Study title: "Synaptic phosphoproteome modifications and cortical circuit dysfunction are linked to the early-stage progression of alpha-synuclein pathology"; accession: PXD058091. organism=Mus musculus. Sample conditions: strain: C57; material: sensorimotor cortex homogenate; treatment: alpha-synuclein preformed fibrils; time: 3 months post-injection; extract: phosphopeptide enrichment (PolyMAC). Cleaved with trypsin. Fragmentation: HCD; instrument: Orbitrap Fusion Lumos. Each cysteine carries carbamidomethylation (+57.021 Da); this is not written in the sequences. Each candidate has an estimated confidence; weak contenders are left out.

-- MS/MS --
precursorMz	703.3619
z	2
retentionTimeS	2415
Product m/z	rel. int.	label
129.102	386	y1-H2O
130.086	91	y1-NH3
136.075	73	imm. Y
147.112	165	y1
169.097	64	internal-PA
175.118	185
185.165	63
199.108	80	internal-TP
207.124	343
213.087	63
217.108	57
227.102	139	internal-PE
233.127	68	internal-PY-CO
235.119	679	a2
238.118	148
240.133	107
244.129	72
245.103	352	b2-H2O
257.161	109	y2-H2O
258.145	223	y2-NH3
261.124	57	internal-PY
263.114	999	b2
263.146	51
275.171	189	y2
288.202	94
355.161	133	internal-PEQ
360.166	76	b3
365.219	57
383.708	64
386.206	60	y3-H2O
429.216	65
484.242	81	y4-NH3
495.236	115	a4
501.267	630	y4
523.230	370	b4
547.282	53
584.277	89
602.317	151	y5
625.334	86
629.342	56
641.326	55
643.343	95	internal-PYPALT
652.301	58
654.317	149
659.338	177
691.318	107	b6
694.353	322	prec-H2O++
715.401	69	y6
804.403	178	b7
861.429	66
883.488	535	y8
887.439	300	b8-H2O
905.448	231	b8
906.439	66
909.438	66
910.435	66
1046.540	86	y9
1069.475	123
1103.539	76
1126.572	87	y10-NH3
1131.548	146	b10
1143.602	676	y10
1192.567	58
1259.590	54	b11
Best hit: [+27.9949]-PHPYPALTPEQK, probability 85%; or other, probability 15%
Formula: C65H96N16O19 | Precursor error: +3.9 ppm | Matched intensity: 76% | Bonds covered: 8 of 11 | Source protein: Fructose-bisphosphate aldolase A (Aldoa, P05064) | Taxon: Mus musculus